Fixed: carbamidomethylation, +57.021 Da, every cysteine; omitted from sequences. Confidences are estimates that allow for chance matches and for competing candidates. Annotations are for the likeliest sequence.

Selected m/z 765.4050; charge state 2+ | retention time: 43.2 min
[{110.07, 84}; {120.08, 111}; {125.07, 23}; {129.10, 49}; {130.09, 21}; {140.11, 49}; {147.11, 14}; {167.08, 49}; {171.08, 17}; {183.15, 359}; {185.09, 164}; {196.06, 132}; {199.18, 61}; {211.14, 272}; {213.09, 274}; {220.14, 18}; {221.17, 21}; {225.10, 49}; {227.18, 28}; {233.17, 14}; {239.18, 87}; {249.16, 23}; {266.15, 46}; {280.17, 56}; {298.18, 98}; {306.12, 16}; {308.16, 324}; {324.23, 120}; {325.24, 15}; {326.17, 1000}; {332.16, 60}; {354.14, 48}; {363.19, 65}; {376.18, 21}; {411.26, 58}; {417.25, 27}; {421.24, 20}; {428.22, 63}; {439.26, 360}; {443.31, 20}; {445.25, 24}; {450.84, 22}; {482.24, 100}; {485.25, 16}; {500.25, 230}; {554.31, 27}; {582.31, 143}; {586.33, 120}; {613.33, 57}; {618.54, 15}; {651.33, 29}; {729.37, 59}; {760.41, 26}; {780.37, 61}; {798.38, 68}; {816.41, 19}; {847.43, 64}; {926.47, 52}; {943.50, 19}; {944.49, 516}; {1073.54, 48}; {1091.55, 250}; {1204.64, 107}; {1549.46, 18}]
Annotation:
mz,ion
147.11,y1
363.19,y3
500.25,y4
613.33,y5
847.43,y7
944.49,y8
1091.55,y9
1204.64,y10
213.09,b2
326.17,b3
439.26,b4
586.33,b5
129.10,y1-H2O
130.09,y1-NH3
482.24,y4-H2O
926.47,y8-H2O
1073.54,y9-H2O
308.16,b3-H2O
421.24,b4-H2O
185.09,a2
298.18,a3
411.26,a4
183.15,internal PI-CO
199.18,internal IL-CO
211.14,internal PI
225.10,internal HS
227.18,internal IL
324.23,internal PIL
332.16,internal FPS
354.14,internal HSQ[Deamidated]
445.25,internal LFPS
485.25,internal SFIH
582.31,internal PSFIH
110.07,imm. H
120.08,imm. F
Sequence: DPILFPSFIHSQ[Deamidated]K (near certain)
PTMs: deamidation on Q12; Calculated mass: 1528.7926 Da; Precursor mass error: +1.9 ppm; From protein: Catalase (CAT, P04040); Protein's organism: Homo sapiens

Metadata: Organism(s): Homo sapiens. Proteins were subjected to digestion with trypsin. Fragmentation = HCD.